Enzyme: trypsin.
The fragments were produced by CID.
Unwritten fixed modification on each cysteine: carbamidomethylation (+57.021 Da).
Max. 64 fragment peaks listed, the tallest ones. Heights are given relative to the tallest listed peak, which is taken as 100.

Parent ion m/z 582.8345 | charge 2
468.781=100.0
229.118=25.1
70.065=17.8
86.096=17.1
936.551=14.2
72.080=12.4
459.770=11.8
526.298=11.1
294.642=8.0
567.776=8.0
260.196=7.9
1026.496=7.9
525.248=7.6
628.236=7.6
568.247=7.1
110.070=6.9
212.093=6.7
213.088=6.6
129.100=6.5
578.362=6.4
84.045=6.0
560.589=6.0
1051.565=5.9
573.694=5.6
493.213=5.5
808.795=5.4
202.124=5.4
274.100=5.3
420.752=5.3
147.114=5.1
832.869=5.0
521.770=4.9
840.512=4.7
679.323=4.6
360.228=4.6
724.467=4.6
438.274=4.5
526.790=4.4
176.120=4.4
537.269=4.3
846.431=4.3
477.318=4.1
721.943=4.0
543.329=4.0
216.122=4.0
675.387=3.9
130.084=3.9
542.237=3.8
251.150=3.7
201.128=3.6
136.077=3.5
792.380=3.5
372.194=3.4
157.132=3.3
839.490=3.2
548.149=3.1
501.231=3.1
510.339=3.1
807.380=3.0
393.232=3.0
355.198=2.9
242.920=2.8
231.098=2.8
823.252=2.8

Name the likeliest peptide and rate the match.
LDPDTLLHLK (secure)

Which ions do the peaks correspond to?
147.114 (y1), 260.196 (y2), 510.339 (y4), 724.467 (y6), 839.490 (y7), 936.551 (y8), 468.781 (y8^2), 1051.565 (y9), 526.298 (y9^2), 229.118 (b2), 542.237 (b5), 129.100 (y1-H2O), 130.084 (y1-NH3), 459.770 (y8-H2O^2), 213.088 (DP internal), 251.150 (LH internal), 477.318 (LLHL internal), 70.065 (imm P), 86.096 (imm L/I), 110.070 (imm H)